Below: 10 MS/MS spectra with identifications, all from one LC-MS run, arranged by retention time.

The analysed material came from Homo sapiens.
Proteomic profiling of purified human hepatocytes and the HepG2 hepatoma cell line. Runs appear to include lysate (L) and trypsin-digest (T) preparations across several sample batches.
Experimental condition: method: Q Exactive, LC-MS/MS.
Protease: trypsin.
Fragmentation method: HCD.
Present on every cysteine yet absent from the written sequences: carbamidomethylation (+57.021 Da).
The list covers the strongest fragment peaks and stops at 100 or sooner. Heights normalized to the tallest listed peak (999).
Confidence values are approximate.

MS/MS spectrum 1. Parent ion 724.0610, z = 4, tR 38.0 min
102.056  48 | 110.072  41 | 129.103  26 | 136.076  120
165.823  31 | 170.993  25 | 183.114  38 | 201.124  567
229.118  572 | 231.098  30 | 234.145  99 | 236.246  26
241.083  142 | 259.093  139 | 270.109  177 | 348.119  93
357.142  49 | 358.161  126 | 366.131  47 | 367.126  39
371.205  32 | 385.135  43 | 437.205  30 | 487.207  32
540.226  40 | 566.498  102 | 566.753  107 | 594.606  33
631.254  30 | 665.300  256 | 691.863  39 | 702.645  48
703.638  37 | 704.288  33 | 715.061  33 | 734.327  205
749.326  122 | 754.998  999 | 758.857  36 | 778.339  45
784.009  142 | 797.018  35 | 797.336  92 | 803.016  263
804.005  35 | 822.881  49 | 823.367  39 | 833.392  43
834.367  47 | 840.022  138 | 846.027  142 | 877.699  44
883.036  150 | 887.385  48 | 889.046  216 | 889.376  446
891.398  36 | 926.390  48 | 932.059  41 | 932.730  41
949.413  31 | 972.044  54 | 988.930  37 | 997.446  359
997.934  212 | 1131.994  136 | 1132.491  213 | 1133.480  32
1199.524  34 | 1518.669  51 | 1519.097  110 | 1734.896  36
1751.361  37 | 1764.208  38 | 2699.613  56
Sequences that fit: {"VEEEGSPGDPDHEASTQGRTCGPEHSK": 0.90}
Mods: only the fixed ones; Precursor mass error: -2.3 ppm; Bonds covered: 12 of 26; Protein match: Opioid growth factor receptor (OGFR, Q9NZT2)
Annotated peaks: 102.056 [imm E]; 110.072 [imm H]; 129.103 [y1-H2O+]; 201.124 [a2+]; 229.118 [b2+]; 231.098 [int EE-CO]; 234.145 [y2+]; 241.083 [int EE-H2O]; 259.093 [int EE]; 270.109 [int PGD]; 357.142 [int SPGD]; 358.161 [b3+]; 371.205 [y3+]; 385.135 [int GDPD]; 487.207 [b4+]; 594.606 [y16+++]; 631.254 [b6+]; 665.300 [y18+++]; 703.638 [y19+++]; 754.998 [y21+++]; 784.009 [y22+++]; 797.336 [y7-NH3+]; 803.016 [y23+++]; 822.881 [y15++]; 846.027 [y24+++]; 889.046 [y25+++]; 889.376 [y25+++ isotope]; 891.398 [y16++]; 932.059 [y26+++]; 988.930 [y18-NH3++]; 997.446 [y18++]; 1131.994 [y21++]; 1132.491 [y21++ isotope]

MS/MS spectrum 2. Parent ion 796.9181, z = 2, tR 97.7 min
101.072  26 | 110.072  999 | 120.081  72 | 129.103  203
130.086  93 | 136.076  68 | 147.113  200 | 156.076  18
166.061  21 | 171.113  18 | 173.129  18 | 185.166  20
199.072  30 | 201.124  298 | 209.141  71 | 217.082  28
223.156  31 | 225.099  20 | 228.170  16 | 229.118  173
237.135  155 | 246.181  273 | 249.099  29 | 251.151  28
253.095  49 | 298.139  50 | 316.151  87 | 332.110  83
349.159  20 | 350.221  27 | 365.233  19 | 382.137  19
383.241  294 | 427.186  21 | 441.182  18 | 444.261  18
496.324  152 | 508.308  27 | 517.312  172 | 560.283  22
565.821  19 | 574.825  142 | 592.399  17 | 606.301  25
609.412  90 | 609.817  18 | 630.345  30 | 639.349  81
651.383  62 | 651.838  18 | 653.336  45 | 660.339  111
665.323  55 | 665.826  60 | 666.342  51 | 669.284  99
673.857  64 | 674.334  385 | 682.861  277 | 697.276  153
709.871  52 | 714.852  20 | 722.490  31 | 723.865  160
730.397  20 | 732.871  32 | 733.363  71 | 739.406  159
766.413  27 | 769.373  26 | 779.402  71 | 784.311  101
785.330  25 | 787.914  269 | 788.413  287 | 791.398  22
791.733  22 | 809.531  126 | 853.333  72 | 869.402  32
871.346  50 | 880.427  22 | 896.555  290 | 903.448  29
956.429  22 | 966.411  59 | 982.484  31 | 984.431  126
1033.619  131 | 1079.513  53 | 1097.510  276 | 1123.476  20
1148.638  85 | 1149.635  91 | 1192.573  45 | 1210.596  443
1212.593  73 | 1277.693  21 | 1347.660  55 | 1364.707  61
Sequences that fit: {"DLSEDHSSLLLHVK": 0.99}
Mods: none; Precursor mass error: +0.7 ppm; Bonds covered: 13 of 13; Protein match: Asialoglycoprotein receptor 1 (ASGR1, P07306)
Annotated peaks: 110.072 [imm H]; 129.103 [y1-H2O+]; 130.086 [y1-NH3+]; 147.113 [y1+]; 199.072 [int SE-H2O]; 201.124 [a2+]; 209.141 [int HV-CO]; 217.082 [int SE]; 223.156 [int LH-CO]; 225.099 [int HS]; 228.170 [y2-H2O+]; 229.118 [b2+]; 237.135 [int HV]; 246.181 [y2+]; 251.151 [int LH]; 253.095 [int DH]; 298.139 [b3-H2O+]; 316.151 [b3+]; 332.110 [int SED]; 350.221 [int LHV]; 365.233 [y3-H2O+]; 382.137 [int EDH]; 383.241 [y3+]; 427.186 [b4-H2O+]; 496.324 [y4+]; 508.308 [y9-H2O++]; 517.312 [y9++]; 565.821 [y10-H2O++]; 574.825 [y10++]; 609.412 [y5+]; 630.345 [y11-H2O++]; 639.349 [y11++]; 665.323 [b12-H2O++]; 665.826 [b12-H2O++ isotope]; 669.284 [a6+]; 673.857 [y12-H2O++]; 674.334 [b12++]; 682.861 [y12++]; 697.276 [b6+]; 714.852 [b13-H2O++]; 722.490 [y6+]; 723.865 [b13++]; 730.397 [y13-H2O++]; 739.406 [y13++]; 784.311 [b7+]; 787.914 [parent-H2O++]; 788.413 [parent-NH3++]; 809.531 [y7+]; 853.333 [b8-H2O+]; 871.346 [b8+]; 896.555 [y8+]; 956.429 [a9+]; 966.411 [b9-H2O+]; 984.431 [b9+]; 1033.619 [y9+]; 1079.513 [b10-H2O+]; 1097.510 [b10+]; 1148.638 [y10+]; 1149.635 [y10+ isotope]; 1192.573 [b11-H2O+]; 1210.596 [b11+]; 1277.693 [y11+]; 1347.660 [b12+]; 1364.707 [y12+]

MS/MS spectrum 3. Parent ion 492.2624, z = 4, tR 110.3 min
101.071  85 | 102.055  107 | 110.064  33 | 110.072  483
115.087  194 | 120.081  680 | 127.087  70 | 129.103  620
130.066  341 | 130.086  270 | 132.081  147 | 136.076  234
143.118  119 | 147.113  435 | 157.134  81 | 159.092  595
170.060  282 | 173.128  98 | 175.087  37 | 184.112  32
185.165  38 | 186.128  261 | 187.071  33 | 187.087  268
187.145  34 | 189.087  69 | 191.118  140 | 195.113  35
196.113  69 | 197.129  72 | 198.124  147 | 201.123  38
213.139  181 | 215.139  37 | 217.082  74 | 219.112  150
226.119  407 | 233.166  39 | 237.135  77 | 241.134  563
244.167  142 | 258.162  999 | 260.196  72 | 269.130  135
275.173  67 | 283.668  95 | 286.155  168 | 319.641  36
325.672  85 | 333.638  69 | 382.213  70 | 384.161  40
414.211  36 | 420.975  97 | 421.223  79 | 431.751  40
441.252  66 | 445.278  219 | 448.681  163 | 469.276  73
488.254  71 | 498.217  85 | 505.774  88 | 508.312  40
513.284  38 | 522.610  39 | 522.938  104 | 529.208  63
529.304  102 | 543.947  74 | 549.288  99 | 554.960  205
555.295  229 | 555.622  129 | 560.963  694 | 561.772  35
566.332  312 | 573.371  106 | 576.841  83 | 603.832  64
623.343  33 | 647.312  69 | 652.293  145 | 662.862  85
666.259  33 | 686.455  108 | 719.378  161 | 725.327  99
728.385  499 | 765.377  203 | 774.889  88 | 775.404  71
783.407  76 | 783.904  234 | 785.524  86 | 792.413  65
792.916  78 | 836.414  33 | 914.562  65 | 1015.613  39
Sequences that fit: {"WVPQMGDHTEVLKGIQK": 0.99}
Mods: none; Precursor mass error: +3.2 ppm; Bonds covered: 13 of 16; Protein match: Hydroxymethylglutaryl-CoA lyase, mitochondrial (HMGCL, P35914)
Annotated peaks: 101.071 [imm Q]; 102.055 [imm E]; 110.072 [imm H]; 129.103 [y1-H2O+]; 130.086 [y1-NH3+]; 147.113 [y1+]; 159.092 [imm W]; 258.162 [a2+]; 275.173 [y2+]; 286.155 [b2+]; 420.975 [y15++++]; 421.223 [y15++++ isotope]; 445.278 [y4+]; 508.312 [y9++]; 529.208 [int PQMGD]; 560.963 [y15+++]; 573.371 [y5+]; 576.841 [y10++]; 662.862 [y12++]; 686.455 [y6+]; 719.378 [y13-H2O++]; 728.385 [y13++]; 783.407 [y14-H2O++]; 783.904 [y14-NH3++]; 785.524 [y7+]; 792.413 [y14++]; 792.916 [y14++ isotope]; 914.562 [y8+]; 1015.613 [y9+]

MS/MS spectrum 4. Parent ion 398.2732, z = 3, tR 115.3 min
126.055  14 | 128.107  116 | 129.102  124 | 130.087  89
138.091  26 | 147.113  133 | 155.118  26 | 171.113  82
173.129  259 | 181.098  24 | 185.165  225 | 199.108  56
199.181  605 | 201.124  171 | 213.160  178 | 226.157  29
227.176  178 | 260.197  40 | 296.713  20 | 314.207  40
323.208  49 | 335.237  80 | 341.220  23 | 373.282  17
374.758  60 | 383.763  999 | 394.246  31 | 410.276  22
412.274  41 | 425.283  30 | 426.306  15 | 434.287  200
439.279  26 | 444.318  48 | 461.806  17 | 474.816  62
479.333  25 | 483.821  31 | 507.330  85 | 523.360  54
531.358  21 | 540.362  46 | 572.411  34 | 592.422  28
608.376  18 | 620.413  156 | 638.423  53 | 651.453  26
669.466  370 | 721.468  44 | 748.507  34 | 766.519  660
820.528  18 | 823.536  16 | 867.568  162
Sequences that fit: {"LLVTPPKALLK": 0.99}
Mods: none; Precursor mass error: +1.9 ppm; Bonds covered: 10 of 10; Protein match: Alanine--glyoxylate aminotransferase (AGXT, P21549)
Annotated peaks: 129.102 [y1-H2O+]; 130.087 [y1-NH3+]; 147.113 [y1+]; 171.113 [int TP-CO]; 173.129 [int VT-CO]; 181.098 [int TP-H2O]; 185.165 [int LV-CO]; 199.108 [int TP]; 199.181 [a2+]; 201.124 [int VT]; 213.160 [int LV]; 226.157 [int PK]; 227.176 [b2+]; 260.197 [y2+]; 314.207 [int LVT]; 323.208 [int PPK]; 335.237 [y6++]; 373.282 [y3+]; 383.763 [y7++]; 394.246 [int PPKA]; 410.276 [int PKAL]; 425.283 [y8-H2O++]; 426.306 [y4-H2O+]; 434.287 [y8++]; 444.318 [y4+]; 474.816 [y9-H2O++]; 483.821 [y9++]; 507.330 [int PPKAL]; 523.360 [int PKALL]; 531.358 [y10-H2O++]; 540.362 [y10++]; 572.411 [y5+]; 620.413 [int PPKALL]; 669.466 [y6+]; 766.519 [y7+]; 820.528 [b8+]; 867.568 [y8+]

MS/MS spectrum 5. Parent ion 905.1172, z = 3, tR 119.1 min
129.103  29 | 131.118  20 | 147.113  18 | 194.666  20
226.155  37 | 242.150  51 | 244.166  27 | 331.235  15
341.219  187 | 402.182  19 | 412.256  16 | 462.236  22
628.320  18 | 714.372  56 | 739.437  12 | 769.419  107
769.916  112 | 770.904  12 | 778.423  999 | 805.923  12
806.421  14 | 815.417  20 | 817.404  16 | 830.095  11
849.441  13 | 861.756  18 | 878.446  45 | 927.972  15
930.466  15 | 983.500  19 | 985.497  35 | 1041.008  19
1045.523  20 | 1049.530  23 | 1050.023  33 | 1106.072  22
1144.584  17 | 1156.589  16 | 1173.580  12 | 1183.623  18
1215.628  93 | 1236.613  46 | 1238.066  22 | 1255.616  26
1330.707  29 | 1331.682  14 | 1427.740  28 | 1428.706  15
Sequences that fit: {"IQCTLQDVGSALATPCSSAREAHLK": 0.90}
Mods: only the fixed ones; Precursor mass error: -0.9 ppm; Bonds covered: 11 of 24; Protein match: Corrinoid adenosyltransferase MMAB (MMAB, Q96EY8)
Annotated peaks: 129.103 [y1-H2O+]; 147.113 [y1+]; 242.150 [b2+]; 402.182 [b3+]; 628.320 [y11++]; 770.904 [y14++]; 806.421 [y15++]; 878.446 [y17++]; 927.972 [y18++]; 985.497 [y19++]; 1041.008 [y20-NH3++]; 1049.530 [y20++]; 1050.023 [b20-H2O++]; 1106.072 [y21++]; 1156.589 [y22++]; 1173.580 [b11+]; 1236.613 [y23++]; 1255.616 [y11+]

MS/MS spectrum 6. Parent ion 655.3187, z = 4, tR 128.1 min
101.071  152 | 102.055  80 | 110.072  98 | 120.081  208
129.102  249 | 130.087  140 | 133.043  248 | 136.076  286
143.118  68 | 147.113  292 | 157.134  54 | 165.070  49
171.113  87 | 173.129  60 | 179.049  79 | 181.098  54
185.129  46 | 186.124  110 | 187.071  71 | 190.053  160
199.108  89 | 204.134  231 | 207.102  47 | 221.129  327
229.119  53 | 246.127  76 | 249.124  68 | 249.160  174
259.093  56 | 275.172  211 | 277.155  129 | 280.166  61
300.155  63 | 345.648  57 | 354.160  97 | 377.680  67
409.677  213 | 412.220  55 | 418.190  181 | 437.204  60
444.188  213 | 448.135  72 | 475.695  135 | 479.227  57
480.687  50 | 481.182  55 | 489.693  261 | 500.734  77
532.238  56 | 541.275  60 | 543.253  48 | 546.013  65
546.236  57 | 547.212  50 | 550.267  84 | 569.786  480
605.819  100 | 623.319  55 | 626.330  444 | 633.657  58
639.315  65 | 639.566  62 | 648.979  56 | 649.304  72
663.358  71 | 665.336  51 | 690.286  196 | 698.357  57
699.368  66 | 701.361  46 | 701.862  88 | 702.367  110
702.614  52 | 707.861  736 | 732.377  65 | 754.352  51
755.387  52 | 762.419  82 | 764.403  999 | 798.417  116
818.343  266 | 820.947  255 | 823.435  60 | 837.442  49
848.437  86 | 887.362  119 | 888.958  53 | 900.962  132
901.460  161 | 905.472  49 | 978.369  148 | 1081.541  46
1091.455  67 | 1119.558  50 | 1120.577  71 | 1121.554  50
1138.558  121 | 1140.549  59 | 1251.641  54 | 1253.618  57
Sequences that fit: {"M(ox)QREEQCILYLGPRYGFGEAGK": 0.99}
Mods: oxidation on M1; Precursor mass error: +1.5 ppm; Bonds covered: 11 of 21; Protein match: Peptidyl-prolyl cis-trans isomerase FKBP5 (FKBP5, Q13451)
Annotated peaks: 101.071 [imm Q]; 102.055 [imm E]; 120.081 [imm F]; 129.102 [y1-H2O+]; 130.087 [y1-NH3+]; 133.043 [imm C(cam)]; 136.076 [imm Y]; 143.118 [int LG-CO]; 147.113 [y1+]; 171.113 [int LG]; 186.124 [y2-H2O+]; 187.071 [int GE]; 204.134 [y2+]; 249.160 [int LY-CO]; 259.093 [int EE]; 275.172 [y3+]; 277.155 [int LY]; 345.648 [b5++]; 409.677 [b6++]; 480.687 [b7-H2O++]; 481.182 [b7-NH3++]; 489.693 [b7++]; 541.275 [y10++]; 543.253 [int QREE]; 546.236 [b8++]; 550.267 [int CILY]; 569.786 [y11++]; 626.330 [y12++]; 639.315 [parent-CH4SO++++]; 639.566 [parent-CH4SO++++ isotope]; 690.286 [b5+]; 707.861 [y13++]; 754.352 [b6-CH4SO+]; 764.403 [y14++]; 818.343 [b6+]; 820.947 [y15++]; 900.962 [y16++]; 901.460 [y16++ isotope]; 978.369 [b7+]; 1081.541 [y10+]; 1091.455 [b8+]; 1138.558 [y11+]; 1140.549 [b9-CH4SO+]; 1251.641 [y12+]

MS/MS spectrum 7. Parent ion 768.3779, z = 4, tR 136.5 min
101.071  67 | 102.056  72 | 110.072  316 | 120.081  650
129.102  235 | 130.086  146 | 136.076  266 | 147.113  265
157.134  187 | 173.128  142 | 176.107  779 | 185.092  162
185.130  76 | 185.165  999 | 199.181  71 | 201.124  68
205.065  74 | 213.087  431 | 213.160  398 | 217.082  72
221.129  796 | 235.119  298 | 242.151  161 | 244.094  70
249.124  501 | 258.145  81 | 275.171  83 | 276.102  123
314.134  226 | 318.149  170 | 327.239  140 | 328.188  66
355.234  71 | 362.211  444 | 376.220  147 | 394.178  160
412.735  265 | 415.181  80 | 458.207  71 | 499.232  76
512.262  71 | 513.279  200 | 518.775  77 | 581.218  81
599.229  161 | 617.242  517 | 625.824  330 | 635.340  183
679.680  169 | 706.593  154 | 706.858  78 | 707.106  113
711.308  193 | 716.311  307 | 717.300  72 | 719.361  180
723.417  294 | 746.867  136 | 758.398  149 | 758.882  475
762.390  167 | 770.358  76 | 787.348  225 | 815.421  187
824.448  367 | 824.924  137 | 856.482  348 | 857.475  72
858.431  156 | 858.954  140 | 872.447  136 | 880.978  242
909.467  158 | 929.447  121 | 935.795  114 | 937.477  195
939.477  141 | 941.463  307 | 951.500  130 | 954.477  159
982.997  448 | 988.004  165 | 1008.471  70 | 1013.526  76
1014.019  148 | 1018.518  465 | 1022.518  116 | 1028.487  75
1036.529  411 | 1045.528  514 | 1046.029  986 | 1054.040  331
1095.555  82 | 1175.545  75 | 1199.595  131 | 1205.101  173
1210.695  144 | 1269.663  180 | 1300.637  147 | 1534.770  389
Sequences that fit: {"FTPDTTSDVAAGM(ox)LIPHTYPDTPIHTQK": 0.99}
Mods: oxidation on M13; Precursor mass error: +2.3 ppm; Bonds covered: 18 of 27; Protein match: D-aspartate oxidase (DDO, Q99489)
Annotated peaks: 101.071 [imm Q]; 110.072 [imm H]; 120.081 [imm F]; 129.102 [y1-H2O+]; 130.086 [y1-NH3+]; 136.076 [imm Y]; 147.113 [y1+]; 185.092 [int PD-CO]; 205.065 [int GM(ox)]; 213.087 [int PD]; 217.082 [int DT]; 221.129 [a2+]; 235.119 [int PH]; 242.151 [int VAA]; 249.124 [b2+]; 258.145 [y2-NH3+]; 275.171 [y2+]; 276.102 [int AGM(ox)]; 314.134 [int TPD]; 318.149 [int GM(ox)L]; 362.211 [y6++]; 376.220 [y3+]; 412.735 [y7++]; 415.181 [int TPDT]; 499.232 [int PHTY]; 512.262 [y13+++]; 513.279 [y4+]; 518.775 [y9++]; 617.242 [int PDTTSD]; 711.308 [int PHTYPD]; 719.361 [y12++]; 723.417 [y6+]; 758.882 [y13-H2O++]; 815.421 [y14-H2O++]; 872.447 [y15-NH3++]; 880.978 [y15++]; 939.477 [y8+]; 941.463 [y26+++]; 954.477 [y16++]; 982.997 [y17++]; 1018.518 [y18++]; 1036.529 [y9+]; 1045.528 [y19-NH3++]; 1046.029 [y19-NH3++ isotope]; 1054.040 [y19++]; 1199.595 [y10+]; 1300.637 [y11+]; 1534.770 [y13+]

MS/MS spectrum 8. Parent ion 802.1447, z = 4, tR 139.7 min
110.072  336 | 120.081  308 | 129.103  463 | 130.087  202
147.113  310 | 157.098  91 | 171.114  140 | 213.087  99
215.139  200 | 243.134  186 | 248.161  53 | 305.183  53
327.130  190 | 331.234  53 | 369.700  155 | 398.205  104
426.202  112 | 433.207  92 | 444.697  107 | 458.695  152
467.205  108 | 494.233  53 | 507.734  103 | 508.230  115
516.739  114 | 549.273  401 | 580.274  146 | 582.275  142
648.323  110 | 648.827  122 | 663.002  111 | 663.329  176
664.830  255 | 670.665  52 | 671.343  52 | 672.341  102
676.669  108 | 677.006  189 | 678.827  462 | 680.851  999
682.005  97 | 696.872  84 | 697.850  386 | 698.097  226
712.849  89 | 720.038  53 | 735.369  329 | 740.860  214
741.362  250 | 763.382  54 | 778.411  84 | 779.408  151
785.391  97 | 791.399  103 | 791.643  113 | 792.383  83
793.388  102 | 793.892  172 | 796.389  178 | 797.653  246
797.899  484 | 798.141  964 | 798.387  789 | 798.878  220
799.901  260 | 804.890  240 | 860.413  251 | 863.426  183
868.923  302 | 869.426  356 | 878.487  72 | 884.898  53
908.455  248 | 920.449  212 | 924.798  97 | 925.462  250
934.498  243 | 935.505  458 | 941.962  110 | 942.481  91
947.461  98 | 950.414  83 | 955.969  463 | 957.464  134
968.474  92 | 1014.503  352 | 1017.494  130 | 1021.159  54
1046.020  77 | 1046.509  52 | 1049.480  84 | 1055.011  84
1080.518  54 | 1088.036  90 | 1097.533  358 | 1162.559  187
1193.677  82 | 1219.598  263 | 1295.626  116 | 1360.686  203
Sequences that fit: {"GVFDCRTNVLGHLQQGGAPTPFDRNYGTK": 0.99}
Mods: only the fixed ones; Precursor mass error: -0.8 ppm; Bonds covered: 16 of 28; Protein match: ATP-dependent 6-phosphofructokinase, liver type (PFKL, P17858)
Annotated peaks: 110.072 [imm H]; 120.081 [imm F]; 129.103 [a2+]; 130.087 [y1-NH3+]; 147.113 [y1+]; 157.098 [b2+]; 171.114 [int LG]; 248.161 [y2+]; 305.183 [y3+]; 369.700 [y6++]; 516.739 [b9-NH3++]; 549.273 [y9++]; 648.323 [y11++]; 648.827 [y11++ isotope]; 663.002 [y18+++]; 678.827 [b12++]; 682.005 [y19+++]; 735.369 [b13++]; 740.860 [y14++]; 741.362 [y14++ isotope]; 796.389 [y15-NH3++]; 797.653 [parent-H2O++++]; 797.899 [parent-NH3++++]; 804.890 [y15++]; 860.413 [y16-NH3++]; 863.426 [b15++]; 868.923 [y16++]; 869.426 [y16++ isotope]; 920.449 [b17++]; 925.462 [y17++]; 947.461 [b18-NH3++]; 950.414 [b8+]; 955.969 [b18++]; 1046.020 [b20-H2O++]; 1046.509 [b20-NH3++]; 1049.480 [b9+]; 1055.011 [b20++]; 1080.518 [y9-NH3+]; 1097.533 [y9+]; 1162.559 [b10+]; 1219.598 [b11+]; 1295.626 [y11+]

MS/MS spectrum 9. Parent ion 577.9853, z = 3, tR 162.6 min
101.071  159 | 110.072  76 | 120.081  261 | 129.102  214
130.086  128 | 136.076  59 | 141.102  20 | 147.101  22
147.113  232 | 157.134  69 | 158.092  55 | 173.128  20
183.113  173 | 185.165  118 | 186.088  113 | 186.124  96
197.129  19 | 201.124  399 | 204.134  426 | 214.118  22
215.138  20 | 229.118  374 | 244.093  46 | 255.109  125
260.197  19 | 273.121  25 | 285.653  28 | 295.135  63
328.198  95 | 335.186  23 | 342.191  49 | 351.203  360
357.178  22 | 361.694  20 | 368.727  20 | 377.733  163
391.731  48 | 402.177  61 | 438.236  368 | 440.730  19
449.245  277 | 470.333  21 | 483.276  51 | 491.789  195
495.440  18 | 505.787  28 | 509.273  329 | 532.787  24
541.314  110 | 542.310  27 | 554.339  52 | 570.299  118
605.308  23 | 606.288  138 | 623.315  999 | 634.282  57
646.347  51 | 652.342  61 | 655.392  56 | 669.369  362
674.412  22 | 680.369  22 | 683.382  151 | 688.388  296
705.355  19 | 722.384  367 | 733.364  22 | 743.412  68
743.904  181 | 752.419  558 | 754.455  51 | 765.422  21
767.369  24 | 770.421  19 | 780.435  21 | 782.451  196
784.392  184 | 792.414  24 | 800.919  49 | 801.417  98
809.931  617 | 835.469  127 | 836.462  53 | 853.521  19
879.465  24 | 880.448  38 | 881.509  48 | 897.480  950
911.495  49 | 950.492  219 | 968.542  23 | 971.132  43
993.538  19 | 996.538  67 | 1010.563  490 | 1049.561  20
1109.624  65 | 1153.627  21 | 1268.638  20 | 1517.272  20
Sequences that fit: {"LDQGRLVDLVNASFGK": 0.99}
Mods: none; Precursor mass error: +1.5 ppm; Bonds covered: 14 of 15; Protein match: N-acetylglutamate synthase, mitochondrial (NAGS, Q8N159)
Annotated peaks: 101.071 [imm Q]; 120.081 [imm F]; 129.102 [y1-H2O+]; 130.086 [y1-NH3+]; 147.113 [y1+]; 158.092 [int QG-CO]; 186.088 [int QG]; 186.124 [y2-H2O+]; 201.124 [a2+]; 204.134 [y2+]; 214.118 [int VN]; 229.118 [b2+]; 244.093 [int DQ]; 255.109 [int NAS-H2O]; 273.121 [int NAS]; 285.653 [b5++]; 342.191 [b6++]; 351.203 [y3+]; 357.178 [b3+]; 361.694 [y7++]; 391.731 [b7++]; 438.236 [y4+]; 440.730 [b8-NH3++]; 449.245 [b8++]; 505.787 [b9++]; 509.273 [y5+]; 570.299 [b5+]; 605.308 [y6-H2O+]; 606.288 [y6-NH3+]; 623.315 [y6+]; 655.392 [a6+]; 683.382 [b6+]; 688.388 [y13++]; 705.355 [y7-NH3+]; 722.384 [y7+]; 743.412 [y14-H2O++]; 743.904 [y14-NH3++]; 752.419 [y14++]; 754.455 [a7+]; 765.422 [b7-NH3+]; 782.451 [b7+]; 800.919 [y15-H2O++]; 801.417 [y15-NH3++]; 809.931 [y15++]; 835.469 [y8+]; 879.465 [b8-H2O+]; 880.448 [b8-NH3+]; 897.480 [b8+]; 950.492 [y9+]; 993.538 [b9-NH3+]; 1010.563 [b9+]; 1049.561 [y10+]; 1109.624 [b10+]

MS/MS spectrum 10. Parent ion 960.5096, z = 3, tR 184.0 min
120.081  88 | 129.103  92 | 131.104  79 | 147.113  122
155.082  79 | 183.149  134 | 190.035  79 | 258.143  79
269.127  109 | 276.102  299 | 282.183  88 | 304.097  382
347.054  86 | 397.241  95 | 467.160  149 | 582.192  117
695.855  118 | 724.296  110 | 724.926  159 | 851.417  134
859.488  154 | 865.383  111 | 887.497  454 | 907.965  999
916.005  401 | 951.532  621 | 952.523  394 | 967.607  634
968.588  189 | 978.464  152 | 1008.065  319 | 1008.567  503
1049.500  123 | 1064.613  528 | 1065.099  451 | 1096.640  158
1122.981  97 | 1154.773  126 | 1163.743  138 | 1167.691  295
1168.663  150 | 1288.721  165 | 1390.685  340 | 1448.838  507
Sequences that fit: {"(carb)-MEYDGILIAGGPGNPALAEPLIQNVRK": 0.99}
Mods: carbamylation on the N-terminus; Precursor mass error: +2.0 ppm; Bonds covered: 13 of 26; Protein match: Carbamoyl-phosphate synthase [ammonia], mitochondrial (CPS1, P31327)
Annotated peaks: 129.103 [y1-H2O+]; 147.113 [y1+]; 155.082 [int GP]; 269.127 [int PGN]; 276.102 [a2+]; 282.183 [int PAL]; 304.097 [b2+]; 467.160 [b3+]; 582.192 [b4+]; 724.926 [y13++]; 865.383 [b7+]; 887.497 [y17++]; 916.005 [y18++]; 951.532 [y19++]; 967.607 [y8+]; 978.464 [b8+]; 1008.065 [y20++]; 1008.567 [y20++ isotope]; 1049.500 [b9+]; 1064.613 [y21++]; 1096.640 [y9+]; 1167.691 [y10+]; 1288.721 [y25++]; 1448.838 [y13+]